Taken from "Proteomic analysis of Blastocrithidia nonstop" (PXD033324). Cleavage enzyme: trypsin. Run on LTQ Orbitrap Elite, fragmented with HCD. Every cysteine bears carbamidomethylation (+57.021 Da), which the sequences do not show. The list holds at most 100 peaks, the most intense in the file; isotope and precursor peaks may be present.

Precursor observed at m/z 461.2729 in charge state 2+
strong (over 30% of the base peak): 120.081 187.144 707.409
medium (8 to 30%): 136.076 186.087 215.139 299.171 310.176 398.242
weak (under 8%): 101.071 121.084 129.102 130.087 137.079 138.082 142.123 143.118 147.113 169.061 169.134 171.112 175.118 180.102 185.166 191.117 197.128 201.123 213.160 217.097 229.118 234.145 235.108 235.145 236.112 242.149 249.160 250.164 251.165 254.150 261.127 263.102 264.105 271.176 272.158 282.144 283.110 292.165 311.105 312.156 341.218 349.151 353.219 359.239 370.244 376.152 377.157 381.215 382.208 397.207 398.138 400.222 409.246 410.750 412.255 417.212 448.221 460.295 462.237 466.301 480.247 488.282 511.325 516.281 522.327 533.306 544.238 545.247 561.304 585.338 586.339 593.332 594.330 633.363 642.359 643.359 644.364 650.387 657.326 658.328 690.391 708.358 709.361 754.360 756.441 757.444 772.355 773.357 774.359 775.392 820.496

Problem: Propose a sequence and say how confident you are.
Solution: TLGQLVYK (prob. 99%)

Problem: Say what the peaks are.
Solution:
mz,ion
101.071,Q immonium
129.102,y(1)-H2O
130.087,y(1)-NH3
136.076,Y immonium
137.079,Y immonium isotope
138.082,Y immonium 2nd isotope
143.118,int LG-CO
147.113,y(1)
171.112,int LG
185.166,int LV-CO
186.087,int GQ
187.144,a(2)
197.128,b(2)-H2O
213.160,int LV
215.139,b(2)
242.149,int QL
254.150,b(3)-H2O
272.158,b(3)
292.165,y(2)-H2O
299.171,int LGQ
310.176,y(2)
341.218,int QLV
382.208,b(4)-H2O
398.242,int GQLV
400.222,b(4)
409.246,y(3)
410.750,y(7) 2+
412.255,int LGQL
522.327,y(4)
633.363,y(5)-NH3
650.387,y(5)
707.409,y(6)
820.496,y(7)

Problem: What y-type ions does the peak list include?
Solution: y1, y2, y3, y4, y5, y6 and y7.

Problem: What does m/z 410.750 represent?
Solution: The m/z 410.750 peak is y(7) 2+, meaning the last 7 residues (LGQLVYK), charge 2+.